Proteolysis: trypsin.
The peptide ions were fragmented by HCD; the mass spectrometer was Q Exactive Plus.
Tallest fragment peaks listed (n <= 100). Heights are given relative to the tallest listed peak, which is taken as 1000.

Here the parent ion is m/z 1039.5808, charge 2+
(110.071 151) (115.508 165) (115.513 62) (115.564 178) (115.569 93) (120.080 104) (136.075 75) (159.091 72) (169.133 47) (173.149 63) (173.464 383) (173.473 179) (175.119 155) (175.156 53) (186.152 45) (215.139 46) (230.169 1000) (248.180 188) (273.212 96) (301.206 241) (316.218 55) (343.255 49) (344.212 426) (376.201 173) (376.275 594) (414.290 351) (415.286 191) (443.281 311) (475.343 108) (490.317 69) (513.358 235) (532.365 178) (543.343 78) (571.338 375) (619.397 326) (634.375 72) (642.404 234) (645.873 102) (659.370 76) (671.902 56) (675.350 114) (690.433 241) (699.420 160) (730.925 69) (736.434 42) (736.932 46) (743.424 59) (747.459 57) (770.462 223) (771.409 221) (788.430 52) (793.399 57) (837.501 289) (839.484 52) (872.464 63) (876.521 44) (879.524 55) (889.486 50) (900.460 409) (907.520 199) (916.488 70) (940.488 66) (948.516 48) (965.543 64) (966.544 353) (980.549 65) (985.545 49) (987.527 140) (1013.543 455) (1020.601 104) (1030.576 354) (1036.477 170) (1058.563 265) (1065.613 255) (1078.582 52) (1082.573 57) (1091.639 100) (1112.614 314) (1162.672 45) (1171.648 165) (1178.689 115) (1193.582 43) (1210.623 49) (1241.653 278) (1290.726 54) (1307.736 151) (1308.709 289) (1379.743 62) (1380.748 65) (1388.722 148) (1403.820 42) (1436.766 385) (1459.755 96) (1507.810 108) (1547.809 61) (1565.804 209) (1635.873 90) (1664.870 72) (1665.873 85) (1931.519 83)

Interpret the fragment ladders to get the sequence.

The precursor at m/z 1039.5808 with charge 2+ has a neutral mass of 2077.147 Da.

Take water plus a proton (19.018) as the start and read the y series from the C-terminus:
y1 376.275: +357.257 = K(+229.16)
y2 475.343: +99.068 = V
y3 532.365: +57.022 = G
y4 619.397: +87.032 = S
y5 690.433: +71.036 = A
y6 837.501: +147.068 = F
y7 966.544: +129.043 = E
y8 1065.613: +99.069 = V
y9 1178.689: +113.076 = L/I
y10 1307.736: +129.047 = E
y11 1436.766: +129.030 = E
y12 1507.810: +71.044 = A
y13 1635.873: +128.063 = Q
Subtract the last y ion from the whole peptide (MH+): 442.28 = tentatively G + R, or N + V, after taking off the terminal +229.16, order unknown

b series | from N-terminus | start H+ (1.007):
b1 344.212: +343.205 = N with the terminal +229.16
b2 443.281: +99.069 = V
b3 571.338: +128.057 = Q
b ion 900.460: +329.122 = an unread stretch
b ion 1013.543: +113.083 = L/I
b ion 1112.614: +99.071 = V
b ion 1241.653: +129.039 = E
b ion 1388.722: +147.069 = F
b ion 1459.755: +71.033 = A

The assignment is (tmt)-NVQAEELVEFASGVK(tmt), and calculation gives its mass as 2077.146 Da. The ladders do not distinguish L from I.

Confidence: confident
Assignments: 230.169 [whole tag] | 376.275 [y1] | 1013.543 [b7] | 344.212 [b1] | 900.460 [b6] | 1436.766 [y11] | 571.338 [b3] | 1030.576 [prec-H2O^2+] | 966.544 [y7] | 619.397 [y4] | 1112.614 [b8] | 443.281 [b2] | 837.501 [y6] | 1241.653 [b9] | 1065.613 [y8] | 690.433 [y5] | 415.286 [a2] | 532.365 [y3] | 1307.736 [y10] | 1388.722 [b10] | 1178.689 [y9] | 1507.810 [y12] | 475.343 [y2] | 120.080 [immonium F] | 1459.755 [b11] | 1635.873 [y13] | 543.343 [a3] | 872.464 [a6] | 316.218 [a1] | 985.545 [a7]